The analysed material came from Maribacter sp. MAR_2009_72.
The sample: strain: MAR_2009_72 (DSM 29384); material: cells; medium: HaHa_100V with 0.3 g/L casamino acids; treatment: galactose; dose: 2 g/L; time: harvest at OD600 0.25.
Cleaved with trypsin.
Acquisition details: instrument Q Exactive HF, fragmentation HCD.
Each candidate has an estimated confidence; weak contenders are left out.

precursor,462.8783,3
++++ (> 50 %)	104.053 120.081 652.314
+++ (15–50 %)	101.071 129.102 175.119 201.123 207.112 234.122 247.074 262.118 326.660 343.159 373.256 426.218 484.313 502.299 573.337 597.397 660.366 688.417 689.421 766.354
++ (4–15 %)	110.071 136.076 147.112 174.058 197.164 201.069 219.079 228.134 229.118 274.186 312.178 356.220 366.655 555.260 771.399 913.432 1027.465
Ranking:
1. MDINFNPENHR [firm, 99%]
PTMs: none; Elemental formula: C58H87N19O19S; Explained intensity: 58%; Cleavages seen: 9 of 10; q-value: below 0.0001; Precursor neutral mass: 1385.613 Da
Peak assignments:
652.314  y5+
120.081  Imm-F
104.053  Imm-M
175.119  y1+
201.123  DI-CO internal
247.074  b2+
766.354  y6+
326.660  y5++
262.118  NF internal
234.122  NF-CO internal
426.218  y3+
343.159  y8+++
913.432  y7+
228.134  IN internal
219.079  a2+
229.118  DI internal
1027.465  y8+
312.178  y2+
555.260  y4+
110.071  Imm-H